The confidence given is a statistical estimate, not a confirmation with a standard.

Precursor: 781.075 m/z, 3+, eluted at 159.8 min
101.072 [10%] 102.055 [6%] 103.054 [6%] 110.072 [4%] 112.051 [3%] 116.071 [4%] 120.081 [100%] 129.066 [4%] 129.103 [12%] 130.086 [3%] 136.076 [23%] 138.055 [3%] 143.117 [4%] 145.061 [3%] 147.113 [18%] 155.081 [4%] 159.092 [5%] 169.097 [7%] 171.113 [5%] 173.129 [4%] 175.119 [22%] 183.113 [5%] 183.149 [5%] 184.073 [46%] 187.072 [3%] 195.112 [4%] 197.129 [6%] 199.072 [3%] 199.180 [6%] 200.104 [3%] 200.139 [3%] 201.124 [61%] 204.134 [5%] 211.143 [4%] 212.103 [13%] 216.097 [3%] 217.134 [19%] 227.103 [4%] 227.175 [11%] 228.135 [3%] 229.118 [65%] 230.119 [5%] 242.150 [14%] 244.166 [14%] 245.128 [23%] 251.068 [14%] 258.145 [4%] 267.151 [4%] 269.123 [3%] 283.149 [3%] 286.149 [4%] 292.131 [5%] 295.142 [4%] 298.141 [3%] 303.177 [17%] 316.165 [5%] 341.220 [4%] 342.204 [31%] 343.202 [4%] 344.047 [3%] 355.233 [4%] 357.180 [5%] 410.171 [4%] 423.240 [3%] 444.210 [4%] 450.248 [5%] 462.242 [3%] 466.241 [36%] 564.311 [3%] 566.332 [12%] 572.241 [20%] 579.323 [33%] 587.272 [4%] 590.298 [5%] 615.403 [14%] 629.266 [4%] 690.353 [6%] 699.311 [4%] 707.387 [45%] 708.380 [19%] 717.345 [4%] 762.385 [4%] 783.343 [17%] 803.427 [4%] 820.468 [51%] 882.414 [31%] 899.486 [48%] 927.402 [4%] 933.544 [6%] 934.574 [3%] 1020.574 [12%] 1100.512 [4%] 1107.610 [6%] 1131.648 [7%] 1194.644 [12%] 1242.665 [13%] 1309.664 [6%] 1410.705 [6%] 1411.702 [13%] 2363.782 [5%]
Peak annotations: 101.072 imm(Q) | 120.081 imm(F) | 129.066 int. AG | 136.076 imm(Y) | 143.117 int. GL-CO | 145.061 int. GS | 171.113 int. GL | 175.119 y1 | 199.180 int. LL-CO | 201.124 a2 | 216.097 int. AGS | 227.175 int. LL | 229.118 b2 | 242.150 int. LQ | 286.149 y2-NH3 | 292.131 int. YQ | 303.177 y2 | 342.204 b3 | 355.233 int. LLQ | 466.241 y3 | 579.323 y4 | 690.353 y5-NH3 | 707.387 y5 | 803.427 y6-NH3 | 820.468 y6 | 933.544 y7 | 1020.574 y8 | 1107.610 y9 | 1194.644 y10 | 1309.664 y11 | 1410.705 y12
Sequence: DLLAGSGFGLTDSSSLLQLYQR
Est. probability: 99%
Calculated mass: 2340.1961 Da | Explained intensity: 52% | Backbone bonds with an ion: 14 of 21 | Organism: Chlorella vulgaris

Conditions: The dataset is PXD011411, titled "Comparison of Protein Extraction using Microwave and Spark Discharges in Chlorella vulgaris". The origin of the sample is Chlorella vulgaris. Pellets bead-homogenised in TRIS/NaCl/TCEP buffer with CHAPS rinse; acetone precipitation, TCEP reduction, iodoacetamide alkylation, trypsin digestion, C18 stage-tip desalting; nano-LC reversed-phase C18 245 min gradient on Q Exactive, DDA Top10 HCD, label-free. Sample conditions: material: whole cells; treatment: spark discharge; extract: pellet; time: directly processed. Protein digestion was performed with trypsin. Acquisition: HCD on Q Exactive.